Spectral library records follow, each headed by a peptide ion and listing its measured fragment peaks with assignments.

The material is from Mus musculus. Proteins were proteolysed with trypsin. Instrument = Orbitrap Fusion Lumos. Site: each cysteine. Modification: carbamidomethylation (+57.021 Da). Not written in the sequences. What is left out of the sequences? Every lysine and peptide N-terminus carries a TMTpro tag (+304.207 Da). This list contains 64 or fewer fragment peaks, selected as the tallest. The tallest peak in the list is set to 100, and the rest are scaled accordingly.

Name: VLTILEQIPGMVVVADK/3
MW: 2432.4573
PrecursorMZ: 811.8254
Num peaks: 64
120.080 17
136.075 13
155.081 14 int(PG)
159.091 9
183.149 6
197.128 6 int(LT-H2O)
215.138 7 int(LT)
230.170 19
240.097 8 int(EQ-H2O)
243.133 13 int(LE)
258.108 7 int(EQ)
286.122 23 int(PGM)
305.214 22 tag ion
312.155 5
326.171 9
357.195 15
371.192 6 int(LEQ)
385.189 22 int(PGMV)
388.287 10
404.282 19 b(1)
418.298 16
439.277 7
451.319 89 y(1)
456.263 5
468.277 12
484.258 11 int(PGMVV)
505.330 5
517.366 18 b(2)
538.351 6
548.372 12
564.403 20
566.346 21 y(2)
600.403 22 b(3)-H2O
614.342 7
615.345 15
618.414 63 b(3)
637.383 34 y(3)
651.434 9
677.487 9
682.388 7
690.410 5
693.424 8
703.501 5 a(4)
713.487 25 b(4)-H2O
728.428 6
731.497 100 b(4)
733.443 6
736.451 29 y(4)
761.446 12
804.477 6
835.519 20 y(5)
844.581 48 b(5)
860.539 20
876.546 7
934.587 6 y(6)
973.624 38 b(6)
989.580 30
991.654 6
1089.644 5
1101.679 39 b(7)
1185.702 19
1203.713 11
1214.764 11 b(8)
1219.701 20 y(9)
Conf.: near certain

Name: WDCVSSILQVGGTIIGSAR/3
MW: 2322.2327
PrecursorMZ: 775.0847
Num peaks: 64
120.080 4
136.075 6
173.128 3
175.119 11 y(1)
213.087 3
230.170 7
242.149 9 int(LQ)
305.214 12 tag ion
311.171 4
329.181 5 int(GGTI)
373.182 4 y(4)-NH3
376.287 6
388.287 4
390.209 12 y(4)
404.282 16
418.298 6
419.216 3
451.319 15
486.266 3 y(5)-NH3
491.293 9 b(1)
503.292 13 y(5)
505.330 3
533.324 10
534.328 14
548.371 9
549.375 14
551.357 7
606.319 27 b(2)
616.377 6 y(6)
623.346 7
634.391 11
661.383 14
662.385 48
675.341 35
693.351 9
697.347 6
717.425 5 y(7)
738.355 5 a(3)
747.474 9
764.447 4
766.350 60 b(3)
792.419 7
796.415 8
813.457 3 y(9)-H2O
831.466 100 y(9)
837.423 7 a(4)
865.418 39 b(4)
912.525 4 y(10)-H2O
921.461 7
930.534 46 y(10)
934.439 20 b(5)-H2O
952.450 19 b(5)
1003.460 14
1011.487 5 a(6)
1021.470 75 b(6)-H2O
1039.480 34 b(6)
1040.579 4 y(11)-H2O
1041.569 11 y(11)-NH3
1058.593 37 y(11)
1124.568 4 a(7)
1134.553 17 b(7)-H2O
1152.564 13 b(7)
1171.675 21 y(12)
1265.646 8 b(8)
Conf.: near certain

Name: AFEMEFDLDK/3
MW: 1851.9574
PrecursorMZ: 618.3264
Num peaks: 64
110.071 8
120.081 50 immonium F
136.075 20
159.091 67
175.119 8
190.053 7
201.123 11
213.087 5
230.170 24
231.113 5
232.177 5
251.102 10
261.090 7
263.102 8
279.097 12
305.214 25 tag ion
323.225 8
348.256 6 a(1)
376.251 28 b(1)
388.287 12
390.303 6
392.246 6
404.282 10
418.298 23
420.241 24
434.257 6
450.317 5
451.320 79 y(1)
465.245 13
468.724 5
489.335 9
505.294 12
505.330 22
517.366 9
519.345 7
523.319 20 b(2)
531.382 6
533.325 13
547.338 8
566.346 61 y(2)
580.271 20
580.362 12
590.381 8
590.419 6
615.378 5
624.367 10 a(3)
652.362 89 b(3)
679.430 19 y(3)
709.313 22
743.425 8
755.407 7 a(4)
783.402 43 b(4)
794.457 13 y(4)
795.361 12
823.356 100
858.451 8
872.406 6
884.449 6 a(5)
908.445 16
912.443 37 b(5)
936.439 30
1035.491 14
1049.523 7
1174.538 12 b(7)
Conf.: near certain

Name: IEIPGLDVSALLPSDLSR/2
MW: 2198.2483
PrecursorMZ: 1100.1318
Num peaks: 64
110.071 9
120.080 14
136.075 7
138.055 9
155.081 4 int(PG)
158.092 7 y(1)-NH3
159.091 5
169.133 5
175.118 25 y(1)
187.107 6 int(VS)
201.123 5 int(LS)
215.138 8
227.102 5
230.170 18
240.133 5
244.092 4
245.123 7 y(2)-NH3
262.151 9 y(2)
268.165 6 int(IPG)
300.118 12 int(PSD)
305.214 35 tag ion
323.224 8
337.187 7
343.160 4
375.234 54 y(3)
376.250 5
383.191 24 int(PGLD)
388.288 5
390.302 31 a(1)
418.298 40 b(1)
451.319 14
482.259 10 int(PGLDV)
486.254 5
490.262 6 y(4)
519.344 8 a(2)
547.340 100 b(2)
632.431 10 a(3)
640.329 6
657.318 8 y(6)-NH3
660.424 40 b(3)
674.345 23 y(6)
724.384 5
750.446 8
752.426 5
753.414 6
757.070 5
782.394 5
787.429 10 y(7)
814.502 4 b(5)
866.497 6
900.512 6 y(8)
927.581 6 b(6)
928.977 4
964.387 4
971.552 7 y(9)
1042.604 5 b(7)
1058.583 8 y(10)
1112.868 5
1157.649 68 y(11)
1442.776 9 y(14)
1521.821 6 y(15)-H2O
1539.831 60 y(15)
1652.919 10 y(16)
1781.954 7 y(17)
Conf.: near certain

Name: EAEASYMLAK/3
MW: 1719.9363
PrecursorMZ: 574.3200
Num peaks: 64
110.071 14
120.081 42
136.075 56 immonium Y
155.081 6
175.119 9
181.060 5
230.170 24
280.111 6
286.103 8
305.214 28 tag ion
310.208 8
323.225 15
376.251 19
388.287 13
390.303 5
392.246 6
404.280 7
406.262 5 a(1)
418.298 10
433.273 18
434.257 15 b(1)
450.316 6
451.320 100 y(1)
461.304 5
475.320 30
505.293 12 b(2)
505.330 8 y(2)-NH3
508.341 6
522.357 62 y(2)
523.320 15
532.341 17
546.359 19
564.404 16
566.347 12
580.272 6
594.357 45
603.379 6
619.409 11
631.409 11
634.336 22 b(3)
635.441 20 y(3)
676.431 11
677.378 6 a(4)
705.373 19 b(4)
718.405 9
719.408 15
720.415 24
727.340 7
741.425 13
745.452 13
766.480 5 y(4)
774.395 55 b(5)-H2O
792.405 38 b(5)
836.469 5
892.520 5
927.473 9 a(6)
937.457 13 b(6)-H2O
949.541 5
955.467 19 b(6)
992.505 4
1038.606 7
1086.507 8 b(7)
1561.870 7
1563.898 5
Conf.: near certain

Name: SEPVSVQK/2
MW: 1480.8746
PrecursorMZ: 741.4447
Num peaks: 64
110.071 39
158.092 16
169.133 15
173.149 12
175.118 51
181.579 31
197.128 16
211.143 9
213.087 16
222.157 12
227.103 9
230.113 10
230.170 99
232.177 13
248.194 11
266.149 11 int(PVS-H2O)
284.159 21 int(PVS)
286.150 10
287.575 9
305.214 85 tag ion
310.139 9
311.143 11
319.193 12
341.145 32
364.250 15 a(1)
388.287 30
392.246 48 b(1)
395.970 9
431.235 44
432.237 45
439.201 11
451.319 91 y(1)
460.195 10
468.276 11
469.202 12
470.206 13
493.293 25 a(2)
503.278 12 b(2)-H2O
521.288 100 b(2)
530.241 11
547.265 14
548.372 18
562.351 22 y(2)-NH3
579.377 61 y(2)
584.285 11
585.270 18
618.340 16 b(3)
666.406 10
678.447 17 y(3)
681.337 24
689.414 25 a(4)
717.409 29 b(4)
724.344 41
765.478 46 y(4)
786.430 22 b(5)-H2O
804.439 39 b(5)
885.497 12 b(6)-H2O
903.509 21 b(6)
961.596 45 y(6)
966.452 11
1031.568 22 b(7)
1289.647 9
1325.761 50
1327.755 16
Conf.: near certain